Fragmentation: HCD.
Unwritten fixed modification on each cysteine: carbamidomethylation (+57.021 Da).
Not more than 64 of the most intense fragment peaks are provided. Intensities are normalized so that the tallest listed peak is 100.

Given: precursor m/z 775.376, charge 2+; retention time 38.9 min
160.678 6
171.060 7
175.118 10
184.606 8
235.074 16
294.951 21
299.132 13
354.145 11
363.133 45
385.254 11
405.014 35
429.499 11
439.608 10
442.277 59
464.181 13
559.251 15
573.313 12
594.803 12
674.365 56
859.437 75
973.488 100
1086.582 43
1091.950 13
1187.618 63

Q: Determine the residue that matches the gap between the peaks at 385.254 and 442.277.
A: The spacing comes out at 57.023. That corresponds to glycine (G), residue mass 57.021.

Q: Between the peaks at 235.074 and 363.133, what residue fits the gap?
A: The residue matching the gap of 128.059 is glutamine (Q), residue mass 128.059.

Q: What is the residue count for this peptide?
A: 14 residues long.

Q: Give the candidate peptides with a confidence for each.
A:
1. M[Oxidation]SQTLNGQTMGPLR (99%)

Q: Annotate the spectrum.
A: 973.488 -> y9, 859.437 -> y8, 1187.618 -> y11, 442.277 -> y4, 674.365 -> y6, 363.133 -> b3, 1086.582 -> y10, 235.074 -> b2, 559.251 -> b5-H2O, 464.181 -> b4, 299.132 -> b3-CH4SO, 573.313 -> y5, 385.254 -> y3, 175.118 -> y1

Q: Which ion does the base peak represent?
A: m/z 973.488 is assigned as y9, that is, the last 9 residues (NGQTMGPLR), charge 1+.

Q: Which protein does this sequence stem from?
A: Mastermind-like protein 2 (MAML2, Q8IZL2), residues 1032 to 1045.